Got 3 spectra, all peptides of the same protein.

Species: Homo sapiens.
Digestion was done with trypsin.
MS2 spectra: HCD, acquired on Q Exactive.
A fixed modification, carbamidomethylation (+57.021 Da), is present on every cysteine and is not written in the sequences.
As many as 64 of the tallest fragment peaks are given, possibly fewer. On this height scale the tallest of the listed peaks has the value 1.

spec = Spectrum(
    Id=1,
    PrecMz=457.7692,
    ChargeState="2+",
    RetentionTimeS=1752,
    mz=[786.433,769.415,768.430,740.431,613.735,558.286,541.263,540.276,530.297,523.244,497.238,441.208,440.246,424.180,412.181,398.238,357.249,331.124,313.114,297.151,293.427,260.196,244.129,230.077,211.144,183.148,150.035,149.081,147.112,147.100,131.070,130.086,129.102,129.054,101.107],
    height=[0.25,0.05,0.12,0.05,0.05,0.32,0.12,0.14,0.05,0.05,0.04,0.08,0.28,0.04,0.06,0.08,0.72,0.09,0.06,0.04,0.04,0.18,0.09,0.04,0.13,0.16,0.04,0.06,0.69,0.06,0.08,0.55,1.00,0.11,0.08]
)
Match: KDNTVPLK
Est. probability: 99%
Lower-ranked matches: n/a
Assignments:
101.107,a1
129.102,y1-H2O
130.086,y1-NH3
147.112,y1
183.148,int. PL-CO
211.144,int. PL
230.077,int. DN
244.129,b2
260.196,y2
313.114,int. DNT-H2O
331.124,int. DNT
357.249,y3
441.208,b4-H2O
540.276,b5-H2O
541.263,b5-NH3
558.286,b5
740.431,a7
768.430,b7
786.433,y7

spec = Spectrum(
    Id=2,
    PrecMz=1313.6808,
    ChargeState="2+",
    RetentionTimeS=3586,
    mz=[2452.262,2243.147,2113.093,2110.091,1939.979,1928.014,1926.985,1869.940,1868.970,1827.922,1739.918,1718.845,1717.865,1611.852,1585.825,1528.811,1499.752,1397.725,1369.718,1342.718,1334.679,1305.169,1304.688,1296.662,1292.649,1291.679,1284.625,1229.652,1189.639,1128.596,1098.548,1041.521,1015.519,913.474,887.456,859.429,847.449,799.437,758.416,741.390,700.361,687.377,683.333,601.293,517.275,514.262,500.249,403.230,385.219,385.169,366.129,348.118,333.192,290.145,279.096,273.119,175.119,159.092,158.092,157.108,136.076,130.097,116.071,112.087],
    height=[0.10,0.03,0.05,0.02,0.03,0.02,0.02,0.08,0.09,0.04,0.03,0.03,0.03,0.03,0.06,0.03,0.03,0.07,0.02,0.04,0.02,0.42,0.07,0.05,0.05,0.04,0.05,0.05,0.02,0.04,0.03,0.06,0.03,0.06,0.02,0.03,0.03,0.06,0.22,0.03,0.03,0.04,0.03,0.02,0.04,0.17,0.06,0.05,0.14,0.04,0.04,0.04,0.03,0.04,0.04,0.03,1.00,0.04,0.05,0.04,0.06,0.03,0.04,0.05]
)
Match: RVEESVVNQGWITLQEAGINLDR
Est. probability: 99%
Lower-ranked matches: n/a
Assignments:
112.087,Imm-R-NH3
157.108,y1-H2O
158.092,y1-NH3
159.092,Imm-W
175.119,y1
273.119,y2-NH3
290.145,y2
385.219,b3
403.230,y3
500.249,y4-NH3
514.262,b4
517.275,y4
601.293,b5
683.333,b6-NH3
687.377,y6
700.361,b6
741.390,y7-NH3
758.416,y7
799.437,b7
887.456,y8
913.474,b8
1015.519,y9
1041.521,b9
1098.548,b10
1128.596,y10
1229.652,y11
1284.625,b11
1304.688,p-H2O^2+
1305.169,p-NH3^2+
1342.718,y12
1369.718,a12
1397.725,b12
1528.811,y13
1585.825,y14
1611.852,b14
1739.918,b15
1827.922,y16
1868.970,b16
1926.985,y17
1939.979,b17
2110.091,b19
2113.093,y19
2452.262,b22

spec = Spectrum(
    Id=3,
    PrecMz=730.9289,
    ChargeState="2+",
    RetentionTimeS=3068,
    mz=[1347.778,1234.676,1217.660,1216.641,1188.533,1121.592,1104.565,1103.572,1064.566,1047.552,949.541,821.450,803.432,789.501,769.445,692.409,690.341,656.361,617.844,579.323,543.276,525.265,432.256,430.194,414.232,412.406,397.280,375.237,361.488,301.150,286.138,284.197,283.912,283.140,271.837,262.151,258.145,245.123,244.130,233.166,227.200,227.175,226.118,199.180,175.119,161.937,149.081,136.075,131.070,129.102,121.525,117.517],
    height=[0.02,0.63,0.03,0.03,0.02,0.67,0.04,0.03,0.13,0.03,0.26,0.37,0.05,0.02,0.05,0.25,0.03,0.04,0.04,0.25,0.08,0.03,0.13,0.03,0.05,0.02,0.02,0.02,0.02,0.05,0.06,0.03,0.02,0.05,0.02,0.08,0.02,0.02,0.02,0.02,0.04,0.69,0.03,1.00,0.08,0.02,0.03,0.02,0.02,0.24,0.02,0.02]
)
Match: LIIGDKEIFGISR
Est. probability: 99%
Lower-ranked matches: n/a
Assignments:
175.119,y1
199.180,a2
227.175,b2
244.130,int. DK
245.123,y2-NH3
258.145,int. KE
262.151,y2
284.197,int. IIG
286.138,int. IGD
301.150,int. GDK
375.237,y3
397.280,b4
414.232,int. IGDK
430.194,int. GDKE
432.256,y4
579.323,y5
617.844,y11^2+
692.409,y6
769.445,b7
803.432,y7-H2O
821.450,y7
949.541,y8
1047.552,y9-NH3
1064.566,y9
1103.572,y10-H2O
1104.565,y10-NH3
1121.592,y10
1217.660,y11-NH3
1234.676,y11

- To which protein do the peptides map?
  Bifunctional ligase/repressor BirA (birA, P06709, Escherichia coli).

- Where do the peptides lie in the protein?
  KDNTVPLK (2-9), RVEESVVNQGWITLQEAGINLDR (213-235), LIIGDKEIFGISR (278-290).

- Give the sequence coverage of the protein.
  14% coverage, from 44 of 321 residues.